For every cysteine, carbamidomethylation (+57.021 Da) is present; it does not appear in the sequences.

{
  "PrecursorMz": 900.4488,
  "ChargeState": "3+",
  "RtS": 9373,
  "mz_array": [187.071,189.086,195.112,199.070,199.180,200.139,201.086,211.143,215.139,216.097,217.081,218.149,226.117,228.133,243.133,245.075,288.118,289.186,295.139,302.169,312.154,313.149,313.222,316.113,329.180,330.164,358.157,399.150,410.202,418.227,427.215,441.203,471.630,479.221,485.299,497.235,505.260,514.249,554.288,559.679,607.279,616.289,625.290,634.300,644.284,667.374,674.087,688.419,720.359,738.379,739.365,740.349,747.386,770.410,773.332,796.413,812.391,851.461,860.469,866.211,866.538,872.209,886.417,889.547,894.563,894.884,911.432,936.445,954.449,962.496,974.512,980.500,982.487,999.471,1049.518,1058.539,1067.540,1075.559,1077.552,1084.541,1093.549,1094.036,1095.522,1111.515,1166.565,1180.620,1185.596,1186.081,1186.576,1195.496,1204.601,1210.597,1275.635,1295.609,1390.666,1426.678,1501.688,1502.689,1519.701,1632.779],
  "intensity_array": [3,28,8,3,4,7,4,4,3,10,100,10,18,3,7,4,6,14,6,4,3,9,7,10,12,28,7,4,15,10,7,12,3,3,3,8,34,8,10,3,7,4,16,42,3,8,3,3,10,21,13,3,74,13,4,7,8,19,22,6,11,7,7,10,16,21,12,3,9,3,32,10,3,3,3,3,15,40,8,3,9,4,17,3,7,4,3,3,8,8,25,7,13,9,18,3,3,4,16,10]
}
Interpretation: SEIPSPQSQLLEDAETNLLESEAAK, probability 99%
Precursor error: +2.2 ppm
Intensity explained: 70%
Cleavages seen: 20 of 24
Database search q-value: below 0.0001
Protein's organism: Macaca mulatta
Neutral mass: 2698.325 Da
Order not fixed by the main ion series: S1-E2, P6-Q7, S8-Q9, A24-K25
Fragment matches: 217.081 -> b2; 747.386 -> y7; 634.300 -> y6; 1075.559 -> y10; 505.260 -> y5; 974.512 -> y9; 189.086 -> a2; 330.164 -> b3; 1204.601 -> y11; 860.469 -> y8; 226.117 -> internal PQ; 1390.666 -> y13; 1519.701 -> y14; 625.290 -> internal PSPQSQ; 410.202 -> internal PSPQ; 1067.540 -> b10; 289.186 -> y3; 739.365 -> b7; 1275.635 -> y12; 329.180 -> internal SQL; 554.288 -> internal PQSQL; 218.149 -> y2; 216.097 -> internal QS; 1632.779 -> y15; 418.227 -> y4; 316.113 -> internal EDA; 313.149 -> internal SPQ; 954.449 -> b9; 1093.549 -> y20++; 514.249 -> b5; 667.374 -> internal PQSQLL; 497.235 -> internal PSPQS; 200.139 -> y2-H2O; 358.157 -> internal LED; 427.215 -> b4; 243.133 -> internal EI; 288.118 -> internal SEA; 295.139 -> internal SPQ-H2O; 211.143 -> internal IP; 1502.689 -> y14-NH3; 616.289 -> y6-H2O; 201.086 -> internal AE; 1180.620 -> b11; 245.075 -> internal ED; 302.169 -> a3; 228.133 -> internal NL; 1058.539 -> y10-NH3; 936.445 -> b9-H2O; 215.139 -> internal EI-CO; 1084.541 -> y20-H2O++; 187.071 -> internal DA; 199.070 -> b2-H2O; 1501.688 -> y14-H2O; 1049.518 -> b10-H2O; 312.154 -> b3-H2O

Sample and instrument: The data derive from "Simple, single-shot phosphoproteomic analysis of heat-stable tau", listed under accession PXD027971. The study covers Macaca mulatta and Rattus norvegicus. Experimental condition: material: dorsolateral prefrontal cortex; time: 15.5 years of age; age group: young; extract: heat-stable fraction, total lysate (unenriched). Digestion enzyme: trypsin. Source instrument: Q Exactive.